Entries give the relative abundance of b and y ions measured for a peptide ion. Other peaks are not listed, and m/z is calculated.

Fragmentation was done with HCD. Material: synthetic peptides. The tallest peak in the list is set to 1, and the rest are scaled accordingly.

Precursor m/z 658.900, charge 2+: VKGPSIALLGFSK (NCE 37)
moz 1089.630 | h 1.00 | ion y11
moz 438.235 | h 0.97 | ion y4
moz 234.145 | h 0.77 | ion y2
moz 551.319 | h 0.77 | ion y5
moz 735.440 | h 0.73 | ion y7
moz 609.366 | h 0.55 | ion y12++
moz 664.403 | h 0.50 | ion y6
moz 228.171 | h 0.49 | ion b2
moz 147.113 | h 0.30 | ion y1
moz 381.213 | h 0.27 | ion y3
moz 1032.609 | h 0.26 | ion y10
moz 935.556 | h 0.24 | ion y9
moz 848.524 | h 0.19 | ion y8
moz 285.192 | h 0.18 | ion b3
moz 327.203 | h 0.17 | ion b7++
moz 516.808 | h 0.10 | ion y10++
moz 653.398 | h 0.09 | ion b7
moz 766.482 | h 0.04 | ion b8
moz 440.287 | h 0.03 | ion b9++
moz 582.361 | h 0.03 | ion b6
moz 1217.725 | h 0.03 | ion y12
moz 468.282 | h 0.02 | ion y9++
moz 545.319 | h 0.02 | ion y11++
moz 879.566 | h 0.02 | ion b9
moz 1083.656 | h 0.02 | ion b11

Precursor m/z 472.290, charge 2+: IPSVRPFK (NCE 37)
moz 733.436 | h 1.00 | ion y6
moz 415.748 | h 0.64 | ion y7++
moz 830.488 | h 0.51 | ion y7
moz 646.404 | h 0.20 | ion y5
moz 147.113 | h 0.10 | ion y1
moz 391.234 | h 0.08 | ion y3
moz 547.335 | h 0.06 | ion y4
moz 211.144 | h 0.04 | ion b2
moz 367.221 | h 0.03 | ion y6++
moz 294.181 | h 0.02 | ion y2

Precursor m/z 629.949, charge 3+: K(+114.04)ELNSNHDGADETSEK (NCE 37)
moz 951.390 | h 1.00 | ion y9
moz 147.113 | h 0.83 | ion y1
moz 836.363 | h 0.79 | ion y8
moz 363.187 | h 0.60 | ion y3
moz 464.235 | h 0.53 | ion y4
moz 702.287 | h 0.46 | ion y13++
moz 758.829 | h 0.46 | ion y14++
moz 593.278 | h 0.44 | ion y5
moz 544.728 | h 0.35 | ion y10++
moz 276.155 | h 0.34 | ion y2
moz 708.305 | h 0.30 | ion y6
moz 645.266 | h 0.26 | ion y12++
moz 823.350 | h 0.25 | ion y15++
moz 1088.449 | h 0.23 | ion y10
moz 648.284 | h 0.16 | ion b11++
moz 800.390 | h 0.15 | ion b6
moz 372.188 | h 0.14 | ion b2
moz 779.342 | h 0.14 | ion y7
moz 485.272 | h 0.13 | ion b3
moz 1289.524 | h 0.12 | ion y12
moz 1202.492 | h 0.11 | ion y11

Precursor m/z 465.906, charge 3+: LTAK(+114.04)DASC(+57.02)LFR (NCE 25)
moz 591.290 | h 1.00 | ion y9++
moz 641.814 | h 0.61 | ion y10++
moz 868.398 | h 0.56 | ion y7
moz 555.772 | h 0.53 | ion y8++
moz 595.302 | h 0.46 | ion y4
moz 682.334 | h 0.40 | ion y5
moz 435.271 | h 0.36 | ion y3
moz 215.139 | h 0.30 | ion b2
moz 322.187 | h 0.28 | ion y2
moz 753.371 | h 0.16 | ion y6
moz 175.119 | h 0.12 | ion y1
moz 298.155 | h 0.08 | ion y4++
moz 341.671 | h 0.08 | ion y5++
moz 714.378 | h 0.06 | ion b6
moz 1110.536 | h 0.05 | ion y8

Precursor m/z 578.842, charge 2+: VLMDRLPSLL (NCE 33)
moz 944.523 | h 1.00 | ion y8
moz 912.497 | h 0.27 | ion b8
moz 213.160 | h 0.21 | ion b2
moz 813.483 | h 0.21 | ion y7
moz 1057.607 | h 0.20 | ion y9
moz 1025.581 | h 0.11 | ion b9
moz 728.412 | h 0.09 | ion b6
moz 132.102 | h 0.08 | ion y1
moz 245.186 | h 0.08 | ion y2
moz 429.271 | h 0.08 | ion y4
moz 615.328 | h 0.08 | ion b5
moz 698.456 | h 0.07 | ion y6
moz 456.752 | h 0.01 | ion b8++
moz 542.355 | h 0.01 | ion y5